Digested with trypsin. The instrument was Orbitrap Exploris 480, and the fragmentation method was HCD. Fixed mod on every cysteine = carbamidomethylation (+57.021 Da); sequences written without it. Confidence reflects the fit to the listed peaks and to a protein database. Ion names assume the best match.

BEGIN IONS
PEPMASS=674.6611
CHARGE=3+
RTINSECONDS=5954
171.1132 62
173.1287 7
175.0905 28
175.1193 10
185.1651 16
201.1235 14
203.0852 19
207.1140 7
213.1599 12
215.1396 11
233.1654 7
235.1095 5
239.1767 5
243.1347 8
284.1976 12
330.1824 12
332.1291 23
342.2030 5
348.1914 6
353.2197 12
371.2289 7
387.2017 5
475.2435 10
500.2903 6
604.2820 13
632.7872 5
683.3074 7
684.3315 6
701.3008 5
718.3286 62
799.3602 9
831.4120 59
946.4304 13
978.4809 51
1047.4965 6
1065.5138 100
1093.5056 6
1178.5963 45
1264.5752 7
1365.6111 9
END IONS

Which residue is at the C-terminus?
Lysine, K.

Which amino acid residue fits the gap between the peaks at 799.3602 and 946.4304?
The separation is 147.0702, consistent with phenylalanine (F) at residue mass 147.0684.

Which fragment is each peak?
y6 = 684.3315, y7 +D = 799.3602, y8 +F = 946.4304, y9 +F = 1093.5056, y10^2 +N = 604.2820, y11 +G = 1264.5752, y11^2 = 632.7872, y12 +T = 1365.6111, y12^2 = 683.3074, b2 +AM = 203.0852, b3 +E = 332.1291, a2 = 175.0905, internal-EIV = 342.2030

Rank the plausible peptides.
AMEIVLTGNFFDAHEAEK
Assignment confidence: 99%
Probably mixed in: AVLSFINENWR (2+), giving b2 = 171.1132, y1 = 175.1193, b3 = 284.1976, b4 = 371.2289, y3 = 475.2435, y5 = 718.3286, y6 = 831.4120, y7 = 978.4809, y8 = 1065.5138, y9 = 1178.5963